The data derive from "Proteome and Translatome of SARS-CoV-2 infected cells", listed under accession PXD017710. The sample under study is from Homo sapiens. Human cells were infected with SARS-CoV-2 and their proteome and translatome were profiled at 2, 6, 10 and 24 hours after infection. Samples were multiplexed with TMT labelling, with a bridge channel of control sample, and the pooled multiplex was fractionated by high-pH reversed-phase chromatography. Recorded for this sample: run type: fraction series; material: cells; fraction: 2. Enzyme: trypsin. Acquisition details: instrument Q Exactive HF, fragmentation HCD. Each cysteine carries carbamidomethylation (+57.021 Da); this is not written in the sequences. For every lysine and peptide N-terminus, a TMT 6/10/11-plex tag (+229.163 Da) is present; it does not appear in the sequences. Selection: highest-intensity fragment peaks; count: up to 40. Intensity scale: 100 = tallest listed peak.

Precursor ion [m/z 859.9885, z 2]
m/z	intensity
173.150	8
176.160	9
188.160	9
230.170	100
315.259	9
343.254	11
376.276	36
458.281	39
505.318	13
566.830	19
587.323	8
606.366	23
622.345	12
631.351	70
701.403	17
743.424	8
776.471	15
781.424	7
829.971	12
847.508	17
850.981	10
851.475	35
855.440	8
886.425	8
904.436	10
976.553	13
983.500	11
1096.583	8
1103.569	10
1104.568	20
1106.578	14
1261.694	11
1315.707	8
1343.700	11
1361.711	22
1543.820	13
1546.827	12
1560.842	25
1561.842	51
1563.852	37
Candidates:
1. LDEREAGITEK (99%)
Modified residues: only the fixed ones
Chemical formula: C68[13C]8H129N17[15N]2O25
Cleavages seen: 9 of 10
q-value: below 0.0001
Source protein: Triosephosphate isomerase (TPI1, P60174)
Species: Homo sapiens
Order not fixed by the main ion series: G7-I8
Marked peaks:
173.150	8	?
176.160	9	?
188.160	9	?
230.170	100	whole tag
315.259	9	a1
343.254	11	b1
376.276	36	y1
458.281	39	b2
505.318	13	y2
566.830	19	y8^2
587.323	8	b3
606.366	23	y3
622.345	12	y9-18^2
631.351	70	y9^2
701.403	17	?
743.424	8	b4
776.471	15	y5
781.424	7	?
829.971	12	?
847.508	17	y6
850.981	10	p-18^2
851.475	35	p-17^2
855.440	8	b5-17
886.425	8	?
904.436	10	?
976.553	13	y7
983.500	11	b7-17
1096.583	8	b8-17
1103.569	10	?
1104.568	20	?
1106.578	14	?
1261.694	11	y9
1315.707	8	a10
1343.700	11	b10
1361.711	22	?
1543.820	13	?
1546.827	12	?
1560.842	25	?
1561.842	51	?
1563.852	37	?